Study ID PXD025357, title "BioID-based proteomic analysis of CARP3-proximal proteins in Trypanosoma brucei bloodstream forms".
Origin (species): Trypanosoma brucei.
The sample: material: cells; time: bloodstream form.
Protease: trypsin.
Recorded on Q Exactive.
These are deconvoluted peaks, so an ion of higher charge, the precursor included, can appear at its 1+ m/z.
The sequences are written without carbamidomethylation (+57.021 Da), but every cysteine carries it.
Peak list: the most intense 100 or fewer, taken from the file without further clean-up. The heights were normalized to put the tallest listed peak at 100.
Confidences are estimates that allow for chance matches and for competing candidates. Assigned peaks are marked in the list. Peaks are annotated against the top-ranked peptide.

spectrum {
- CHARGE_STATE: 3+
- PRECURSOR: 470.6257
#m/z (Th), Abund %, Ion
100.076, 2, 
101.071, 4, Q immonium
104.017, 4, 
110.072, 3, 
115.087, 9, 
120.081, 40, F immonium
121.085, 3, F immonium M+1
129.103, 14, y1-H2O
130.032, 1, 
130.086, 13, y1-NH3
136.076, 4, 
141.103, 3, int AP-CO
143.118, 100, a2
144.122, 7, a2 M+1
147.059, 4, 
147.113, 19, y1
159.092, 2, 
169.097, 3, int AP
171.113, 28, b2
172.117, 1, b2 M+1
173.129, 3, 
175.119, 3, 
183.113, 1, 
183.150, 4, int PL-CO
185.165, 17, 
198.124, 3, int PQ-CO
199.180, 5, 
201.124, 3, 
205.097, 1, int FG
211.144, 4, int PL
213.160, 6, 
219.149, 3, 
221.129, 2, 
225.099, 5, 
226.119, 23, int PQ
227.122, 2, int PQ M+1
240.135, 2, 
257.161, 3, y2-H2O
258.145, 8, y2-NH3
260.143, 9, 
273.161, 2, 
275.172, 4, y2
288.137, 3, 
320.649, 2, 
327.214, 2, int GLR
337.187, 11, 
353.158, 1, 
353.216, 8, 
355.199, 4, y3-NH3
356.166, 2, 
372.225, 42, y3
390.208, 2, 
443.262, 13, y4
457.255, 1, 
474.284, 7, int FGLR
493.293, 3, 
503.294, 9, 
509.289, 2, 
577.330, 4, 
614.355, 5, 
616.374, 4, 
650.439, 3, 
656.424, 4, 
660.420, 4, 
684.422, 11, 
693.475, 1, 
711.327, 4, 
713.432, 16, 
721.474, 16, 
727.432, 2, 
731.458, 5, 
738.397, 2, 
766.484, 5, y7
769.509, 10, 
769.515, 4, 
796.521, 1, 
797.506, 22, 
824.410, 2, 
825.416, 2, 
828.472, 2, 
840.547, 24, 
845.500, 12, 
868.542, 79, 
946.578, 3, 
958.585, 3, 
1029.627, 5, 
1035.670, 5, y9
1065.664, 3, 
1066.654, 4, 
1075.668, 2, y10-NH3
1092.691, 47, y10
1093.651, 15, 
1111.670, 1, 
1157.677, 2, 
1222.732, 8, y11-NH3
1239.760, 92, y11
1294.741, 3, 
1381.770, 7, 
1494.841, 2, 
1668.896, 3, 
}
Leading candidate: AVFGLRPLIAPQK (99%)
Monoisotopic mass: 1408.8555 Da
Precursor mass error: -0.1 ppm
Backbone bonds with an ion: 8 of 12
From protein: glycine--tRNA ligase (Tb11.01.1400, Q383W5)
Protein positions: 499-511
Protein's organism: Trypanosoma brucei
Measured neutral mass: 1408.855 Da
Residues the ladder does not order: A1-V2, L5-R6, P7-I9